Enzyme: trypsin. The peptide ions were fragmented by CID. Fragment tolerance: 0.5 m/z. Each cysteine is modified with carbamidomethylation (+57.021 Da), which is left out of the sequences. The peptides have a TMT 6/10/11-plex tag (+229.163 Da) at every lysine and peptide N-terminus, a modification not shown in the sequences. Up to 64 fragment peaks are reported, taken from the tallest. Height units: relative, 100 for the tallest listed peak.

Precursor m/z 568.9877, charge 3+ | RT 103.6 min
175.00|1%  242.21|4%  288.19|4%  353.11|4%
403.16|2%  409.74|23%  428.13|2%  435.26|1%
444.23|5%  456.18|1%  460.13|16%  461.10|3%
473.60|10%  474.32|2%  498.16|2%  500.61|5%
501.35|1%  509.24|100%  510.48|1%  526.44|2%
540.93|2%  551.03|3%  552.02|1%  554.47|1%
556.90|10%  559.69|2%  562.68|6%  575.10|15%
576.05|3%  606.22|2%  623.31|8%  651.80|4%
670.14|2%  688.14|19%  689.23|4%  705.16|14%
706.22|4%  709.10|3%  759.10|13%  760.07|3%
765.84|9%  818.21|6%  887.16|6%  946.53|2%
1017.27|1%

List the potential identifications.
SFAAVIQALDGDIR
Match probability: 99%
Close rivals: none found

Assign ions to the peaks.
403.16 (y3), 460.13 (y4), 575.10 (y5), 688.14 (y6), 759.10 (y7), 887.16 (y8), 444.23 (y8++), 606.22 (b4), 705.16 (b5), 818.21 (b6), 409.74 (b6++), 473.60 (b7++), 509.24 (b8++), 623.31 (b10++), 651.80 (b11++), 709.10 (b12++), 765.84 (b13++), 670.14 (y6-H2O), 556.90 (b9-H2O++ or y5-H2O), 461.10 (y4 13C), 576.05 (y5 13C), 689.23 (y6 13C), 706.22 (b5 13C), 760.07 (y7 13C)

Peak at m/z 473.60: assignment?
Peak m/z 473.60 -> b7++: the first 7 residues (SFAAVIQ), charge 2+.